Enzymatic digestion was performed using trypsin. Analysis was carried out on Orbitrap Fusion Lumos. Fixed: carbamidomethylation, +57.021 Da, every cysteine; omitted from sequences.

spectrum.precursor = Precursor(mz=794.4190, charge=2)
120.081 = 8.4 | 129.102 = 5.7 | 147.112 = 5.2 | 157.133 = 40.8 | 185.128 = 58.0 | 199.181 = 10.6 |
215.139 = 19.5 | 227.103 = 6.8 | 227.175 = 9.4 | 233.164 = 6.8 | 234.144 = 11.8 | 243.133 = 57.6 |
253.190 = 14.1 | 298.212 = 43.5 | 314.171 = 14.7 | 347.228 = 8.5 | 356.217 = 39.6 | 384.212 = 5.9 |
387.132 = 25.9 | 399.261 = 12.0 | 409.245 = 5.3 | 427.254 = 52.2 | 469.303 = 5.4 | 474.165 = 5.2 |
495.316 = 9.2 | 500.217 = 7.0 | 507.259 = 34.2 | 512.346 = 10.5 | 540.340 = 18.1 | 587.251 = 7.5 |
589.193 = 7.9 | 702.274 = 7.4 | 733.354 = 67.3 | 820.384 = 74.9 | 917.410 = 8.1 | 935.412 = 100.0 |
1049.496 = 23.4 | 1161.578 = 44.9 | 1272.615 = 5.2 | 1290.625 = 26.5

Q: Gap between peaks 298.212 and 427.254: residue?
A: Measured gap 129.042 versus residue mass 129.043: a match to glutamate (E).

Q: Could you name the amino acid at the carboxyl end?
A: K, that is, lysine.

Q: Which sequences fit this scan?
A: ALLELIDSPECLSK
Conf.: very high
Other possibilities: nothing close

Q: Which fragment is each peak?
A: y1-H2O = 129.102, y1 = 147.112, a2 = 157.133, b2 = 185.128, int. LL-CO = 199.181, int. LE-CO = 215.139, int. PE = 227.103, int. LL = 227.175, y2 = 234.144, int. LE = 243.133, b3 = 298.212, y3 = 347.228, int. LLE = 356.217, int. PEC = 387.132, a4 = 399.261, b4-H2O = 409.245, b4 = 427.254, int. LLEL = 469.303, int. SPEC = 474.165, int. PECL = 500.217, y4 = 507.259, a5 = 512.346, b5 = 540.340, int. PECLS = 587.251, y6 = 733.354, y7 = 820.384, y8-H2O = 917.410, y8 = 935.412, y10 = 1161.578, y11-H2O = 1272.615, y11 = 1290.625

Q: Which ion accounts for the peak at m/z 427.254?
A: m/z 427.254 = b4; the first 4 residues (ALLE), charge 1+.

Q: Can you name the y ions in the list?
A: y1, y2, y3, y4, y6, y7, y8, y10 and y11.

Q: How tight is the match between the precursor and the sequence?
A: Error in ppm: +0.6 (calculated m/z 794.4186).

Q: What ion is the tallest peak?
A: The peak at m/z 935.412 comes from y8, that is, the last 8 residues (DSPECLSK), charge 1+.